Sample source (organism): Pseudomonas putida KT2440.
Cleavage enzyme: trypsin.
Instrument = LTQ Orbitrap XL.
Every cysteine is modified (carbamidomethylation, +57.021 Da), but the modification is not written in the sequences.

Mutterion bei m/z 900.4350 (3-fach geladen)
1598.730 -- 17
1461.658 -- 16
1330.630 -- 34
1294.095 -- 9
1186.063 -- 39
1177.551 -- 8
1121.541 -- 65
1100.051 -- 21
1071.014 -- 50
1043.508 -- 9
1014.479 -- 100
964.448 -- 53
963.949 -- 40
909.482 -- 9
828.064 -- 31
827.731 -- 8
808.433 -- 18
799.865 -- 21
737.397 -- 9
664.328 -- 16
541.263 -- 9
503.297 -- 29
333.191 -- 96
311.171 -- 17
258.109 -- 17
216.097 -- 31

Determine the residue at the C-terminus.
Residue: lysine (K).

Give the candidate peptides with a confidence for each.
LSQETLTSLQHMNCFTASFGIWK 0.99

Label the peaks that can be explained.
y2 333.191, y4 503.297, y6 737.397, y7 808.433, y8 909.482, y11 1330.630, y12 1461.658, y13 1598.730, y13^2 799.865, y16^2 963.949, y17^2 1014.479, y18^2 1071.014, y19^2 1121.541, y20^2 1186.063, y20-NH3^2 1177.551, b3-H2O 311.171, b5-H2O 541.263, SQ internal 216.097, QE internal 258.109, y16^2 M+1 964.448

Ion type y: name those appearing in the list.
y2, y4, y6, y7, y8, y11, y12, y13, y16, y17, y18, y19 and y20.

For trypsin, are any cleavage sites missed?
None were missed.

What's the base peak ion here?
The peak at m/z 1014.479 is assigned to y17^2, which represents the last 17 residues (TSLQHMNCFTASFGIWK), charge 2+.